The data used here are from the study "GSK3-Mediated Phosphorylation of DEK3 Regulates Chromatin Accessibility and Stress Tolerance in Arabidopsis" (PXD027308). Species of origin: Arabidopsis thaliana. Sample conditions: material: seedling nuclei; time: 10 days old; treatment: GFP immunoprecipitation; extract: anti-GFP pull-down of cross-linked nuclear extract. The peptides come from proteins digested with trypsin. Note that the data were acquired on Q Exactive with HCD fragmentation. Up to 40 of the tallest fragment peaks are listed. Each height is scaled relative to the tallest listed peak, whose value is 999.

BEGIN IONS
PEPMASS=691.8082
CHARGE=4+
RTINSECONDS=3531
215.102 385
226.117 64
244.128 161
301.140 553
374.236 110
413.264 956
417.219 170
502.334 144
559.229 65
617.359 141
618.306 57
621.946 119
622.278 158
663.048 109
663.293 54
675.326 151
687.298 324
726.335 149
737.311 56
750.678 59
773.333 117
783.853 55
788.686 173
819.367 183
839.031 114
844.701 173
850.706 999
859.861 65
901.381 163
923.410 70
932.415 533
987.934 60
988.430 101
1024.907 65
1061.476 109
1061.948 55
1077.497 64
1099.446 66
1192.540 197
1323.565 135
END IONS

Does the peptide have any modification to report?
No, none to report.

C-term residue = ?
Lysine [K].

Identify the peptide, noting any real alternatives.
- DVGEDKEQPEADKMDEDTDDKNLK - 99%

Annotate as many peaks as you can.
b2+ (215.102) | int QP (226.117) | a3+ (244.128) | y3+ (374.236) | y7++ (417.219) | y4+ (502.334) | y5+ (617.359) | y16+++ (621.946) | y16+++ M+1 (622.278) | y23++++ (663.048) | y23++++ M+1 (663.293) | parent-H2O++++ (687.298) | y12++ (726.335) | b7+ (773.333) | y13++ (783.853) | y20+++ (788.686) | y14++ (819.367) | y22+++ (850.706) | b8+ (901.381) | y16-H2O++ (923.410) | y16++ (932.415) | y17-NH3++ (987.934) | y17-NH3++ M+1 (988.430) | y9+ (1077.497) | y10+ (1192.540) | y11+ (1323.565)